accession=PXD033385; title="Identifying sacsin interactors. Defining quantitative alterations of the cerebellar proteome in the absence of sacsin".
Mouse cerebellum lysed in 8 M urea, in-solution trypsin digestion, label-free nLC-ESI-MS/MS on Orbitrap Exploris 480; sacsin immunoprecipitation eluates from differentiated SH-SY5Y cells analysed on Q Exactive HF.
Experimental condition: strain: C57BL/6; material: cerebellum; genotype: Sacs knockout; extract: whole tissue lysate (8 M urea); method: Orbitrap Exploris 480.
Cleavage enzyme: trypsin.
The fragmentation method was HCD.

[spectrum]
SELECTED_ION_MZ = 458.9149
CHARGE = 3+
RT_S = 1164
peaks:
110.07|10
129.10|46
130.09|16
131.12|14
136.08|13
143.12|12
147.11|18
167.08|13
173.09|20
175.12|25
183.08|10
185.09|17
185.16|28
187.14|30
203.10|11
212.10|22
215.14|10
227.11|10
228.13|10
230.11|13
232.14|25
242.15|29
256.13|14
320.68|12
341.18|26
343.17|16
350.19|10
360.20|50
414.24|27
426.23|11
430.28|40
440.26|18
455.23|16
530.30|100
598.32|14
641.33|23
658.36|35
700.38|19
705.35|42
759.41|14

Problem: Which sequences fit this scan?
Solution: IQTTATTQAVQGR
Posterior probability: 0.99

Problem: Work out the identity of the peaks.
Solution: 175.12 -> y(1), 232.14 -> y(2), 242.15 -> b(2), 343.17 -> y(3)-NH3, 360.20 -> y(3), 426.23 -> b(4)-H2O, 530.30 -> y(5), 598.32 -> b(6)-H2O, 641.33 -> y(6)-NH3, 658.36 -> y(6), 759.41 -> y(7)

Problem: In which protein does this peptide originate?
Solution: Neurobeachin (Nbea, Q9EPN1, Mus musculus), residues 1270 to 1282.

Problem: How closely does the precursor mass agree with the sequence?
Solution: The calculated m/z equals 458.9160; accordingly, the error equals -2.5 ppm.

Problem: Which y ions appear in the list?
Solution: y1, y2, y3, y5, y6 and y7.